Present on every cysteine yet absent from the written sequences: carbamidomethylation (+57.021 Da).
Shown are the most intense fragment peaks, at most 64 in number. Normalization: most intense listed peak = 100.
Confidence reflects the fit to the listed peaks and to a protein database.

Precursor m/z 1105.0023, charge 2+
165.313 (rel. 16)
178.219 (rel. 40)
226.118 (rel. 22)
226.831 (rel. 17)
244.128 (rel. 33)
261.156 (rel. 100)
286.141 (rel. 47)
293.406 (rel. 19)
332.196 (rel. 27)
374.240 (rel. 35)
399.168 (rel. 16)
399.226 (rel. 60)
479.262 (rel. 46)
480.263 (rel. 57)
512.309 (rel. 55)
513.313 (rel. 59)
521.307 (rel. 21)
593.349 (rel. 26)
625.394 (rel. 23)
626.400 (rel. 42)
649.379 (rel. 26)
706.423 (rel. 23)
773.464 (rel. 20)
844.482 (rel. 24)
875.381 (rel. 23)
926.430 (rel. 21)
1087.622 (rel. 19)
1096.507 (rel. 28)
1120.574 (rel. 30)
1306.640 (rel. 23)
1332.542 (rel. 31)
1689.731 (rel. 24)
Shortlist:
1. ELDTFCHWNELDQFINK (99%)
Precursor error: -2.1 ppm
Intensity explained: 33%
Taxon: Homo sapiens
Residues the ladder does not order: E1-D3, T4-H7, N9-E10, L11-D12, N16-K17
Interpreted peaks:
165.313 (rel. 16) unassigned
178.219 (rel. 40) unassigned
226.118 (rel. 22) unassigned
226.831 (rel. 17) unassigned
244.128 (rel. 33) y2-17
261.156 (rel. 100) y2
286.141 (rel. 47) unassigned
293.406 (rel. 19) unassigned
332.196 (rel. 27) unassigned
374.240 (rel. 35) y3
399.168 (rel. 16) unassigned
399.226 (rel. 60) unassigned
479.262 (rel. 46) unassigned
480.263 (rel. 57) unassigned
512.309 (rel. 55) unassigned
513.313 (rel. 59) unassigned
521.307 (rel. 21) y4
593.349 (rel. 26) unassigned
625.394 (rel. 23) unassigned
626.400 (rel. 42) unassigned
649.379 (rel. 26) y5
706.423 (rel. 23) unassigned
773.464 (rel. 20) unassigned
844.482 (rel. 24) unassigned
875.381 (rel. 23) unassigned
926.430 (rel. 21) y14^2+
1087.622 (rel. 19) unassigned
1096.507 (rel. 28) prec-17^2+
1120.574 (rel. 30) y9
1306.640 (rel. 23) y10
1332.542 (rel. 31) b10
1689.731 (rel. 24) unassigned

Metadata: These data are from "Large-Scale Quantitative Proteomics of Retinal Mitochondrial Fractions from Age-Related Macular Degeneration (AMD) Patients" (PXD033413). The biological material was derived from Homo sapiens. The sample: material: retinal pigment epithelium, organelle-enriched fraction; clinical group: early AMD (Minnesota Grading System stage 2). Digestion enzyme: trypsin. These spectra were measured on Orbitrap Fusion Lumos.